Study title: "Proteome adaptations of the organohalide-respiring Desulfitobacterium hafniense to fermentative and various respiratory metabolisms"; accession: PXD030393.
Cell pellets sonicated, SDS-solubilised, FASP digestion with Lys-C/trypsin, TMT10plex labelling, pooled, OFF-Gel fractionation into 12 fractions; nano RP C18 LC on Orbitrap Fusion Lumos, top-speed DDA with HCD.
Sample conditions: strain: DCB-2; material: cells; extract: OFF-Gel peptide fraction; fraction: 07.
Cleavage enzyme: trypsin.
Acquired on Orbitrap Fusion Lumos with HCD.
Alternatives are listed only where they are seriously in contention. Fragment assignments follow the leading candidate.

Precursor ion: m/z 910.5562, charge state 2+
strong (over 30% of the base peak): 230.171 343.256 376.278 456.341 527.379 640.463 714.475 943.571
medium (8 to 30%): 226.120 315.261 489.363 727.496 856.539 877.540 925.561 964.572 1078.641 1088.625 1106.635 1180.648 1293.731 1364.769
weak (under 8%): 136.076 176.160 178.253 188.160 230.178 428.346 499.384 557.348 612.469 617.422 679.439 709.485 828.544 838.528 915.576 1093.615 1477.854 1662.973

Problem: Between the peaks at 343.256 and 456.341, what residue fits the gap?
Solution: The distance between the peaks is 113.085, which fits the residue mass of leucine or isoleucine (L/I), 113.084.

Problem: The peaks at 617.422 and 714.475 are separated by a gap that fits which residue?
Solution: The observed gap, 97.053, agrees with the residue mass of proline (P), 97.053.

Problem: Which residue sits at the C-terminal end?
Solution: K, that is, lysine.

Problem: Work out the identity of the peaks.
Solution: 376.278 -> y1+ +K(tmt); 489.363 -> y2+ +L; 617.422 -> y3+ +Q; 714.475 -> y4+ +P; 877.540 -> y5+ +Y; 964.572 -> y6+ +S; 1093.615 -> y7+ +E; 1180.648 -> y8+ +S; 1293.731 -> y9+ +I; 1364.769 -> y10+ +A; 1477.854 -> y11+ +L; 343.256 -> b1+ +(tmt)-L; 456.341 -> b2+ +L; 527.379 -> b3+ +A; 640.463 -> b4+ +I; 727.496 -> b5+ +S; 856.539 -> b6+ +E; 943.571 -> b7+ +S; 1106.635 -> b8+ +Y; 709.485 -> b5-H2O+; 838.528 -> b6-H2O+; 925.561 -> b7-H2O+; 1088.625 -> b8-H2O+; 315.261 -> a1+; 428.346 -> a2+; 499.384 -> a3+; 612.469 -> a4+; 828.544 -> a6+; 915.576 -> a7+; 1078.641 -> a8+; 226.120 -> int(PQ); 136.076 -> imm(Y); 230.171 -> tag ion

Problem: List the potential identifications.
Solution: {"(tmt)-LLAISESYPQLK(tmt)": "99%"}

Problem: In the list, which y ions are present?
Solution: y1, y2, y3, y4, y5, y6, y7, y8, y9, y10 and y11.